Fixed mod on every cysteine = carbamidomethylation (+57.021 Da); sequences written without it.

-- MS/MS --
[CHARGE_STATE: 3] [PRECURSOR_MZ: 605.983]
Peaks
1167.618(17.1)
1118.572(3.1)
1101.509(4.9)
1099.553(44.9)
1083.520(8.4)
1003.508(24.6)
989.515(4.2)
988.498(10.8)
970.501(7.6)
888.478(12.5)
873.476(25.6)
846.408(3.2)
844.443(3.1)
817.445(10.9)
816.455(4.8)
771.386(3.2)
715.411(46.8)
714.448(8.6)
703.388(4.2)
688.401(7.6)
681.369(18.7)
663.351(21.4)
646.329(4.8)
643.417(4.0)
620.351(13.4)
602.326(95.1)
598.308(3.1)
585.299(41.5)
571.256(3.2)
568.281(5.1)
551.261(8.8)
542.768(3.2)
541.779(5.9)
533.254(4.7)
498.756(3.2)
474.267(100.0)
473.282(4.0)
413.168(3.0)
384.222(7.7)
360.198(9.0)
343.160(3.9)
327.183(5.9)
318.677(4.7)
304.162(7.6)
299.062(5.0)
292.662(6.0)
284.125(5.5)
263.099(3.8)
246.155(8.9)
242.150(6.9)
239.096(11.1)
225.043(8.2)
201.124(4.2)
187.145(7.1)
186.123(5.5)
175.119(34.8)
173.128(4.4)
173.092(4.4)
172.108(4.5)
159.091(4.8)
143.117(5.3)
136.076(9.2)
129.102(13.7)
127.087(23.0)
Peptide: ATHK(+43.01)SLFDGTLQGIER (confidence 0.85); else other (confidence 0.15)
Bonds covered: 11 of 15
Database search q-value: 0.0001
Protein: Carbamoyl phosphate synthase small chain (carA, P38098)
Residues: 327-342
Taxon: Pseudomonas aeruginosa
Order not fixed by the main ion series: A1-T2, H3-S5, G13-I14
Fragment ions: 175.119 y1 +R, 304.162 y2 +E, 474.267 y4 +GI, 602.326 y5 +Q, 715.411 y6 +L, 816.455 y7 +T, 873.476 y8 +G, 988.498 y9 +D, 173.092 b2 +AT, 568.281 b5 +HK(+43.01)S, 681.369 b6 +L, 551.261 b10^2, 585.299 y5-17, 292.662 y5-18^2, 970.501 y9-18, 663.351 b6-18, 1083.520 b10-18, 173.128 int. SL-28, 201.124 int. SL, 242.150 int. LQ

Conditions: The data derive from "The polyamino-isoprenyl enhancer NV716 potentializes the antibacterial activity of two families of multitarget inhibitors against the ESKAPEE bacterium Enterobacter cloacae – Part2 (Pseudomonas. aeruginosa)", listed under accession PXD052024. Taxon: Pseudomonas aeruginosa BWHPSA046. Experimental condition: strain: PAO1; material: total cell lysate; extract: streptavidin enrichment of desthiobiotin-clicked proteins. The digesting enzyme was trypsin. The mass spectrometer was Q Exactive Plus. The software merged each recognised isotope cluster into one peak at charge 1.